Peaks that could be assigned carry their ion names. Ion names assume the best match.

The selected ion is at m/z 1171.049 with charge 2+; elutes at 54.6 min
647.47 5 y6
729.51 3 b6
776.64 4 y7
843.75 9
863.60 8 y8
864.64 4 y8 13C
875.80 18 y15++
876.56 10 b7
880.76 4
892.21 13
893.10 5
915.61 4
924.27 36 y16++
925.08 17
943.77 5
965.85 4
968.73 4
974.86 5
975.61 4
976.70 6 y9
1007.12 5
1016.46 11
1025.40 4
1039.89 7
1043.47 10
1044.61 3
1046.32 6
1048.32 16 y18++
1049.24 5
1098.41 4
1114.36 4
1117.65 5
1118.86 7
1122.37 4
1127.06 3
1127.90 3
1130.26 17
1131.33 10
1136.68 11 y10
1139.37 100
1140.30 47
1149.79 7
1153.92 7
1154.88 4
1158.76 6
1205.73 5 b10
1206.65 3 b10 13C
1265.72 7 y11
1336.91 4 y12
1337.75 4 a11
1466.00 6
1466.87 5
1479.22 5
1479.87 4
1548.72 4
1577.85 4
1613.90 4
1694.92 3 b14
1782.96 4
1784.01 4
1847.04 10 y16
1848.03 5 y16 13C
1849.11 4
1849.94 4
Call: FVFTPHM(+15.99)EAEC(+57.02)LSESTALQK (99%)
PTMs: oxidation on M7 and carbamidomethylation on C11
Molecular formula: C102H157N25O34S2
Share of listed intensity explained: 29%
Backbone bonds with an ion: 12 of 19
Organism: Mus musculus
Order not shown by the fragments: F1-V2, F3-T4, S15-K20

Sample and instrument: Taxonomy: Mus musculus. Conditions of this sample: run type: fraction series; material: brain; extract: whole proteome, in-gel tryptic digest; fraction: 2. Protein digestion was performed with trypsin. The instrument in this experiment was LTQ Orbitrap; ions were fragmented by CID. Fragment m/z values are accurate only to about 0.5.